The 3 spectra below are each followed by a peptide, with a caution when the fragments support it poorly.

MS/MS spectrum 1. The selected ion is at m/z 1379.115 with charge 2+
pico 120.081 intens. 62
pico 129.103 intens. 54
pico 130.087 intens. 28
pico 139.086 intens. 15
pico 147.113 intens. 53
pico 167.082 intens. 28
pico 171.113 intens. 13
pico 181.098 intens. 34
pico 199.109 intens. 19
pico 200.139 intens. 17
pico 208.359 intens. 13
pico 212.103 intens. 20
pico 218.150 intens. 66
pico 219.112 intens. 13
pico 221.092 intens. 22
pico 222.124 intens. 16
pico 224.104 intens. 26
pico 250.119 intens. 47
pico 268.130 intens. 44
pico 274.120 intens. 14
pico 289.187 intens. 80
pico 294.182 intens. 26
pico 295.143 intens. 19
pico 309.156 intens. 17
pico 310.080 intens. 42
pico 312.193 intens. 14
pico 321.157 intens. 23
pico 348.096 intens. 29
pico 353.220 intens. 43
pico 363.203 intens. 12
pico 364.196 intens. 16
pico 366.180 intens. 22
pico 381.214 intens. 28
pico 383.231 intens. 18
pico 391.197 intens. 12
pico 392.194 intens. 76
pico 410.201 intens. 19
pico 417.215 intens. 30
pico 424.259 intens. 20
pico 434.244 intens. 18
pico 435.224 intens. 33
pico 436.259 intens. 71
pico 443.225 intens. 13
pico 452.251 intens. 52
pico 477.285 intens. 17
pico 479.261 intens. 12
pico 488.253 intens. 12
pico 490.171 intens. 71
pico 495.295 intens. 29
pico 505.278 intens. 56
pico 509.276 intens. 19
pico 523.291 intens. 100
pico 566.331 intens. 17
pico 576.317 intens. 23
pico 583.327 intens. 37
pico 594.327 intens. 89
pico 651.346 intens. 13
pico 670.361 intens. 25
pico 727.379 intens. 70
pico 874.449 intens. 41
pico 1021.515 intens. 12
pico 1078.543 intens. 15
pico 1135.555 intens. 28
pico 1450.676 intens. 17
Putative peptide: AAS(+79.97)PTLAGSNLDEGGSNGGFFGSFFAAK (0.98)
Fragment assignments:
pico 120.081 intens. 62 (imm(F))
pico 129.103 intens. 54 (y1-H2O)
pico 130.087 intens. 28 (y1-NH3)
pico 139.086 intens. 15 (unknown)
pico 147.113 intens. 53 (y1)
pico 167.082 intens. 28 (unknown)
pico 171.113 intens. 13 (internal PT-CO)
pico 181.098 intens. 34 (internal PT-H2O)
pico 199.109 intens. 19 (internal PT)
pico 200.139 intens. 17 (y2-H2O)
pico 208.359 intens. 13 (unknown)
pico 212.103 intens. 20 (b3-H3PO4)
pico 218.150 intens. 66 (y2)
pico 219.112 intens. 13 (internal FA)
pico 221.092 intens. 22 (unknown)
pico 222.124 intens. 16 (unknown)
pico 224.104 intens. 26 (unknown)
pico 250.119 intens. 47 (unknown)
pico 268.130 intens. 44 (unknown)
pico 274.120 intens. 14 (unknown)
pico 289.187 intens. 80 (y3)
pico 294.182 intens. 26 (internal PTL-H2O)
pico 295.143 intens. 19 (internal FF)
pico 309.156 intens. 17 (b4-H3PO4)
pico 310.080 intens. 42 (b3)
pico 312.193 intens. 14 (internal PTL)
pico 321.157 intens. 23 (unknown)
pico 348.096 intens. 29 (unknown)
pico 353.220 intens. 43 (unknown)
pico 363.203 intens. 12 (unknown)
pico 364.196 intens. 16 (unknown)
pico 366.180 intens. 22 (internal FFA)
pico 381.214 intens. 28 (unknown)
pico 383.231 intens. 18 (internal PTLA)
pico 391.197 intens. 12 (unknown)
pico 392.194 intens. 76 (unknown)
pico 410.201 intens. 19 (b5-H3PO4)
pico 417.215 intens. 30 (unknown)
pico 424.259 intens. 20 (unknown)
pico 434.244 intens. 18 (unknown)
pico 435.224 intens. 33 (unknown)
pico 436.259 intens. 71 (y4)
pico 443.225 intens. 13 (unknown)
pico 452.251 intens. 52 (unknown)
pico 477.285 intens. 17 (unknown)
pico 479.261 intens. 12 (unknown)
pico 488.253 intens. 12 (unknown)
pico 490.171 intens. 71 (b5-H2O)
pico 495.295 intens. 29 (unknown)
pico 505.278 intens. 56 (unknown)
pico 509.276 intens. 19 (unknown)
pico 523.291 intens. 100 (b6-H3PO4)
pico 566.331 intens. 17 (unknown)
pico 576.317 intens. 23 (unknown)
pico 583.327 intens. 37 (y5)
pico 594.327 intens. 89 (b7-H3PO4)
pico 651.346 intens. 13 (b8-H3PO4)
pico 670.361 intens. 25 (y6)
pico 727.379 intens. 70 (y7)
pico 874.449 intens. 41 (y8)
pico 1021.515 intens. 12 (y9)
pico 1078.543 intens. 15 (y10)
pico 1135.555 intens. 28 (y11)
pico 1450.676 intens. 17 (y15)

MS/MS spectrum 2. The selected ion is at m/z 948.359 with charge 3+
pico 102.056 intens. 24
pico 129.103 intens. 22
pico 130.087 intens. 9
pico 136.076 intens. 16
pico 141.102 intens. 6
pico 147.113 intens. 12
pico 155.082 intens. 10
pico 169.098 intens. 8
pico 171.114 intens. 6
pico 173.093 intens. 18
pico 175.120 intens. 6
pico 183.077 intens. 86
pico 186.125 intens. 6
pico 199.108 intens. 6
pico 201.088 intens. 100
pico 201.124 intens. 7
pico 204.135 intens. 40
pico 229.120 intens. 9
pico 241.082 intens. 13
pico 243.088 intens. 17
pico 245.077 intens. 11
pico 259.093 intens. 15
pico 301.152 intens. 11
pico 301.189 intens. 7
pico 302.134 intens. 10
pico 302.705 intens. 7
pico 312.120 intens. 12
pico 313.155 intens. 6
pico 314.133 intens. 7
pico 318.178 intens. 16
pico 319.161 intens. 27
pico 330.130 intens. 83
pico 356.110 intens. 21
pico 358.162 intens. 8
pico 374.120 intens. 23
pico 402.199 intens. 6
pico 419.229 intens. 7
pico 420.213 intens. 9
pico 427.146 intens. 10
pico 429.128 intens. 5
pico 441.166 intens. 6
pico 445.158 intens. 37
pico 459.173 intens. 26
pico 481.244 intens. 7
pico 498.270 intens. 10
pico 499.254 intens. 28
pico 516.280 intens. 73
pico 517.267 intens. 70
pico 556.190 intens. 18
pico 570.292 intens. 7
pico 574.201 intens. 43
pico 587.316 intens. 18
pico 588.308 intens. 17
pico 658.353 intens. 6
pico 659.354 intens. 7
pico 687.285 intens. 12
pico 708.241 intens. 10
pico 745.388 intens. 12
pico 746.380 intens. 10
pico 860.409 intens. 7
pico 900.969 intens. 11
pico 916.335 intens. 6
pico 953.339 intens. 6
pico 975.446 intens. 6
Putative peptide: S(+79.97)AEEDLIDYS(+79.97)DDELNNDSAAPTNGK (0.45); alternatively S(+79.97)AEEDLIDY(+79.97)SDDELNNDSAAPTNGK (0.40)
Fragment assignments (best match):
pico 102.056 intens. 24 (imm(E))
pico 129.103 intens. 22 (y1-H2O)
pico 130.087 intens. 9 (y1-NH3)
pico 136.076 intens. 16 (imm(Y))
pico 141.102 intens. 6 (unknown)
pico 147.113 intens. 12 (y1)
pico 155.082 intens. 10 (unknown)
pico 169.098 intens. 8 (unknown)
pico 171.114 intens. 6 (unknown)
pico 173.093 intens. 18 (unknown)
pico 175.120 intens. 6 (unknown)
pico 183.077 intens. 86 (unknown)
pico 186.125 intens. 6 (y2-H2O)
pico 199.108 intens. 6 (unknown)
pico 201.088 intens. 100 (unknown)
pico 201.124 intens. 7 (unknown)
pico 204.135 intens. 40 (y2)
pico 229.120 intens. 9 (unknown)
pico 241.082 intens. 13 (unknown)
pico 243.088 intens. 17 (unknown)
pico 245.077 intens. 11 (unknown)
pico 259.093 intens. 15 (unknown)
pico 301.152 intens. 11 (y3-NH3)
pico 301.189 intens. 7 (unknown)
pico 302.134 intens. 10 (unknown)
pico 302.705 intens. 7 (unknown)
pico 312.120 intens. 12 (internal AEE-H2O)
pico 313.155 intens. 6 (unknown)
pico 314.133 intens. 7 (unknown)
pico 318.178 intens. 16 (y3)
pico 319.161 intens. 27 (unknown)
pico 330.130 intens. 83 (internal AEE)
pico 356.110 intens. 21 (internal EED-H2O)
pico 358.162 intens. 8 (internal EDL)
pico 374.120 intens. 23 (internal EED)
pico 402.199 intens. 6 (y4-NH3)
pico 419.229 intens. 7 (y4)
pico 420.213 intens. 9 (unknown)
pico 427.146 intens. 10 (unknown)
pico 429.128 intens. 5 (unknown)
pico 441.166 intens. 6 (unknown)
pico 445.158 intens. 37 (internal AEED)
pico 459.173 intens. 26 (unknown)
pico 481.244 intens. 7 (unknown)
pico 498.270 intens. 10 (y5-H2O)
pico 499.254 intens. 28 (y5-NH3)
pico 516.280 intens. 73 (y5)
pico 517.267 intens. 70 (unknown)
pico 556.190 intens. 18 (unknown)
pico 570.292 intens. 7 (y6-NH3)
pico 574.201 intens. 43 (unknown)
pico 587.316 intens. 18 (y6)
pico 588.308 intens. 17 (unknown)
pico 658.353 intens. 6 (y7)
pico 659.354 intens. 7 (unknown)
pico 687.285 intens. 12 (unknown)
pico 708.241 intens. 10 (unknown)
pico 745.388 intens. 12 (y8)
pico 746.380 intens. 10 (unknown)
pico 860.409 intens. 7 (y9)
pico 900.969 intens. 11 (unknown)
pico 916.335 intens. 6 (unknown)
pico 953.339 intens. 6 (unknown)
pico 975.446 intens. 6 (unknown)

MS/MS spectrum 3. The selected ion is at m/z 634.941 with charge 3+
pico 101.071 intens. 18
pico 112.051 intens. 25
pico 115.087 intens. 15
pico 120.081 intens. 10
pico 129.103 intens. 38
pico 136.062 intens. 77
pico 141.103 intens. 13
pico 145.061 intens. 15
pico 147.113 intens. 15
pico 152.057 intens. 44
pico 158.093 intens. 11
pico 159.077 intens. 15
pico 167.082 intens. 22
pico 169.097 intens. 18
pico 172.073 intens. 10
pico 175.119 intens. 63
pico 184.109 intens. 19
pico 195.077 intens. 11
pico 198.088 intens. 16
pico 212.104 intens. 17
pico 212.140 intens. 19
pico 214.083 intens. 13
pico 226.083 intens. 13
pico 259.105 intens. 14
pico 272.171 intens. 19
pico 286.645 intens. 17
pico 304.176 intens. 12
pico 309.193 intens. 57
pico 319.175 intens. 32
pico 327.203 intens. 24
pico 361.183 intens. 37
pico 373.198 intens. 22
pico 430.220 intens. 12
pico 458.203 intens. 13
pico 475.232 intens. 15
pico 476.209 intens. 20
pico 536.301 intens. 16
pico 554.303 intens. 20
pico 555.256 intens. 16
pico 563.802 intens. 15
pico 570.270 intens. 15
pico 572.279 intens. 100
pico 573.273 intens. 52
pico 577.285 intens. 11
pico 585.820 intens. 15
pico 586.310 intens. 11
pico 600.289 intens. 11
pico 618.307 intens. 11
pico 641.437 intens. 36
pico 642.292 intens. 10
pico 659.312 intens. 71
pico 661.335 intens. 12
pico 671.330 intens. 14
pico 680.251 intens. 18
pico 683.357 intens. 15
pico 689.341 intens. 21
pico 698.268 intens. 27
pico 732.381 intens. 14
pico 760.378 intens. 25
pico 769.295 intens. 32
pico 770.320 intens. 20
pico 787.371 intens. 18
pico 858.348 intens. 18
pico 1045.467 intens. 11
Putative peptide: RFS(+79.97)GSTAASGNQSPNGER (0.85); alternatively RFSGS(+79.97)TAASGNQSPNGER (0.10)
Fragment assignments (best match):
pico 101.071 intens. 18 (imm(Q))
pico 112.051 intens. 25 (unknown)
pico 115.087 intens. 15 (unknown)
pico 120.081 intens. 10 (imm(F))
pico 129.103 intens. 38 (unknown)
pico 136.062 intens. 77 (unknown)
pico 141.103 intens. 13 (unknown)
pico 145.061 intens. 15 (unknown)
pico 147.113 intens. 15 (unknown)
pico 152.057 intens. 44 (unknown)
pico 158.093 intens. 11 (y1-NH3)
pico 159.077 intens. 15 (unknown)
pico 167.082 intens. 22 (unknown)
pico 169.097 intens. 18 (unknown)
pico 172.073 intens. 10 (unknown)
pico 175.119 intens. 63 (y1)
pico 184.109 intens. 19 (unknown)
pico 195.077 intens. 11 (unknown)
pico 198.088 intens. 16 (unknown)
pico 212.104 intens. 17 (unknown)
pico 212.140 intens. 19 (unknown)
pico 214.083 intens. 13 (unknown)
pico 226.083 intens. 13 (unknown)
pico 259.105 intens. 14 (internal SGN)
pico 272.171 intens. 19 (unknown)
pico 286.645 intens. 17 (y5²⁺)
pico 304.176 intens. 12 (b2)
pico 309.193 intens. 57 (unknown)
pico 319.175 intens. 32 (unknown)
pico 327.203 intens. 24 (unknown)
pico 361.183 intens. 37 (y3)
pico 373.198 intens. 22 (b3-H3PO4)
pico 430.220 intens. 12 (b4-H3PO4)
pico 458.203 intens. 13 (y4-NH3)
pico 475.232 intens. 15 (unknown)
pico 476.209 intens. 20 (unknown)
pico 536.301 intens. 16 (unknown)
pico 554.303 intens. 20 (unknown)
pico 555.256 intens. 16 (y5-NH3)
pico 563.802 intens. 15 (unknown)
pico 570.270 intens. 15 (unknown)
pico 572.279 intens. 100 (y5)
pico 573.273 intens. 52 (unknown)
pico 577.285 intens. 11 (unknown)
pico 585.820 intens. 15 (unknown)
pico 586.310 intens. 11 (unknown)
pico 600.289 intens. 11 (unknown)
pico 618.307 intens. 11 (unknown)
pico 641.437 intens. 36 (unknown)
pico 642.292 intens. 10 (unknown)
pico 659.312 intens. 71 (y6)
pico 661.335 intens. 12 (unknown)
pico 671.330 intens. 14 (unknown)
pico 680.251 intens. 18 (unknown)
pico 683.357 intens. 15 (unknown)
pico 689.341 intens. 21 (b7-H3PO4)
pico 698.268 intens. 27 (b6-H2O)
pico 732.381 intens. 14 (unknown)
pico 760.378 intens. 25 (b8-H3PO4)
pico 769.295 intens. 32 (unknown)
pico 770.320 intens. 20 (unknown)
pico 787.371 intens. 18 (y7)
pico 858.348 intens. 18 (b8)
pico 1045.467 intens. 11 (y10)

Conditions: The sample was prepared from Neurospora crassa. The protease used was trypsin. For these measurements the instrument was Q Exactive.